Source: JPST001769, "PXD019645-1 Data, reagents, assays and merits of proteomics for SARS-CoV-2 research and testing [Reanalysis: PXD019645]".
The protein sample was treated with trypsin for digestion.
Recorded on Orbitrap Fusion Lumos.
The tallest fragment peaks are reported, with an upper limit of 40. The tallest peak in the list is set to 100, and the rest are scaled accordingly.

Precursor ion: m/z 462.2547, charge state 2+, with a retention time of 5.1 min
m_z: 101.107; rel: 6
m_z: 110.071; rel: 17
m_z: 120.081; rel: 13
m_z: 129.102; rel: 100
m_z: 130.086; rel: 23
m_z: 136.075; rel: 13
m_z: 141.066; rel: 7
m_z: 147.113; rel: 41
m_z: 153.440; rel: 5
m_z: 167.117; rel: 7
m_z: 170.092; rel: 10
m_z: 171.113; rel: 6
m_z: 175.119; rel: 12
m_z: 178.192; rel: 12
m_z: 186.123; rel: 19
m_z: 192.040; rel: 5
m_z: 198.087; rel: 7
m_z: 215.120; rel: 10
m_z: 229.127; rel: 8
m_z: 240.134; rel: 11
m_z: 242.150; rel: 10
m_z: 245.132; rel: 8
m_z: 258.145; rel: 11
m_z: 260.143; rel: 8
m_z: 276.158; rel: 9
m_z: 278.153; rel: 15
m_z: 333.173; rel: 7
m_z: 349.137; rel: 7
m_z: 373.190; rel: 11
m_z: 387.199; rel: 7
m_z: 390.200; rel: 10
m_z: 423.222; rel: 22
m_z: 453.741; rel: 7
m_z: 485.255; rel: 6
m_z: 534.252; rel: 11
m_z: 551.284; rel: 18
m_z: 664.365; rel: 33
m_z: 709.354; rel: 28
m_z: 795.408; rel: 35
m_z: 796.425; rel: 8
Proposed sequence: KMIQFEK (high)
Mods: none; Theoretical neutral mass: 922.4946 Da; Precursor neutral mass: 922.495 Da; Order not fixed by the main ion series: none
Labelled peaks: y1-H2O = 129.102; y1 = 147.113; y6 = 795.408; y5 = 664.365; y1-NH3 = 130.086; y3 = 423.222; y4 = 551.284; immonium F = 120.081; y2-H2O = 258.145; y4-NH3 = 534.252; int MIQ = 373.190; y2 = 276.158; b2 = 260.143; p-NH3^2+ = 453.741; a1 = 101.107